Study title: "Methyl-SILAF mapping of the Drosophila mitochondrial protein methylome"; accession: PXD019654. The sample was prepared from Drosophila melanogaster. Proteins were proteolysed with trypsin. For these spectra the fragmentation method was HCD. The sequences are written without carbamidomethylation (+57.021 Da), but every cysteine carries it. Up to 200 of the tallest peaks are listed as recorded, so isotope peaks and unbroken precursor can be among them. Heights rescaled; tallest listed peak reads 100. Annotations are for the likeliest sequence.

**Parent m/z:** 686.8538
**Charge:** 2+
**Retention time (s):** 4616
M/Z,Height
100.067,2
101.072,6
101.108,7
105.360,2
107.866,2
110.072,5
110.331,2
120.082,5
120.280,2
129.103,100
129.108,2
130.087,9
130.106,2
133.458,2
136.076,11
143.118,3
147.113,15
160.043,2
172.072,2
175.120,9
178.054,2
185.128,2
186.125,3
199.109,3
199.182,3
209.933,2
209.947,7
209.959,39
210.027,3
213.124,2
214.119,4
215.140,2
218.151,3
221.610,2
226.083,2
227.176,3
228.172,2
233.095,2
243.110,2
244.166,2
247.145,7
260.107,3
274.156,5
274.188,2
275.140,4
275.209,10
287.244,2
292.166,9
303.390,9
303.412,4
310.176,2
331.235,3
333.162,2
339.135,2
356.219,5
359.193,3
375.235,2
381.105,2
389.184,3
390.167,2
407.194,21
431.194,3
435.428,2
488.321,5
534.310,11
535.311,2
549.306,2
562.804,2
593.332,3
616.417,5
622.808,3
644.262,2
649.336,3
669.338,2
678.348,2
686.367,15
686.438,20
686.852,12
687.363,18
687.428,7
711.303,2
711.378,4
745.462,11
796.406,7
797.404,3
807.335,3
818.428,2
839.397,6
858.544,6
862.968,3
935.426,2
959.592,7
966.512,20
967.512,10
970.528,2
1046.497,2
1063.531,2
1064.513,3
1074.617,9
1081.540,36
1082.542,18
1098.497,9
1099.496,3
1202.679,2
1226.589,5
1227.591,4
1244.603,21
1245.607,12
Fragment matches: a1 = 101.11, Imm-F = 120.08, y1-H2O = 129.10, y1-NH3 = 130.09, y1-H2O M+1 = 130.11, Imm-Y = 136.08, y1 = 147.11, b2-H2O = 274.16, b2-NH3 = 275.14, y2 = 275.21, b2 = 292.17, b3-H2O = 389.18, b3-NH3 = 390.17, b3 = 407.19, y4 = 534.31, y4 M+1 = 535.31, y10^2 = 622.81, y5 = 649.34, p^2 = 686.85, y6 = 796.41, y6 M+1 = 797.40, b7 = 839.40, y8 = 966.51, y8 M+1 = 967.51, y9-H2O = 1063.53, y9-NH3 = 1064.51, y9 = 1081.54, y9 M+1 = 1082.54, b9 = 1098.50, b9 M+1 = 1099.50, b10 = 1226.59, b10 M+1 = 1227.59, y10 = 1244.60, y10 M+1 = 1245.61
Top hit: KYN(deam)GIFDCVKK
Reliability: firm, 99%
Formula: C62H97N15O18S | Error: +5.4 ppm | Explained intensity: 55% | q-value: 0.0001 | From protein: Citrate transport protein (sea, Q7KSQ0)